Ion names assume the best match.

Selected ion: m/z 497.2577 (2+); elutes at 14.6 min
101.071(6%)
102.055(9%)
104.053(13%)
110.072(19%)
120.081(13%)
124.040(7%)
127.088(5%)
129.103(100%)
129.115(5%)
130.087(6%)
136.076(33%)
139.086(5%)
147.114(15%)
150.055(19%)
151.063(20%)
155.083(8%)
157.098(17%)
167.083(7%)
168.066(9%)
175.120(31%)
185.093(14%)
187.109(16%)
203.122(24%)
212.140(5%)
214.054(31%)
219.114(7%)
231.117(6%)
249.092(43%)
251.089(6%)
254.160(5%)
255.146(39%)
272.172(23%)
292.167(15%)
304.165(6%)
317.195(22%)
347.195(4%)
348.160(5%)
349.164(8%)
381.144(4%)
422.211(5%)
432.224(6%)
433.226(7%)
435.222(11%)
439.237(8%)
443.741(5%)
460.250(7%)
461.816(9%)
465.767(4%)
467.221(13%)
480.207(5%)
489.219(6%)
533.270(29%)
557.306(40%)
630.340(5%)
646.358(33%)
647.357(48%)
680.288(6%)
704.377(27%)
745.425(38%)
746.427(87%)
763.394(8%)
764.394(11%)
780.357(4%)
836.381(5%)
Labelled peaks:
175.120: y1 +R
317.195: y3 +AA
432.224: y4 +D
533.270: y5 +T
646.358: y6 +L
745.425: y7 +V
249.092: b2 +TM(ox)
348.160: b3 +V
185.093: b2-CH4SO
104.053: imm(M)
129.115: imm(R)
Plausible peptides:
- TM(ox)VLTDAAR (prob. 0.99)
Formula: C40H72N12O15S
Error: +4.8 ppm
Matched intensity: 22%
Bonds covered: 6 of 8
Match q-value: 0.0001
Protein match: Mitochondrial inner membrane i-AAA protease supercomplex subunit YME1 (YME1, P32795)
Position in protein: 526-534
Observed mass: 992.501 Da
Residues whose order the peaks leave open: T1-M2

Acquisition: The specimen is from Saccharomyces cerevisiae. Experimental condition: material: mitochondria; genotype: fmp40 deletion; method: Orbitrap Exploris 480, DDA positive mode. Protease used: trypsin. Ions fragmented via HCD.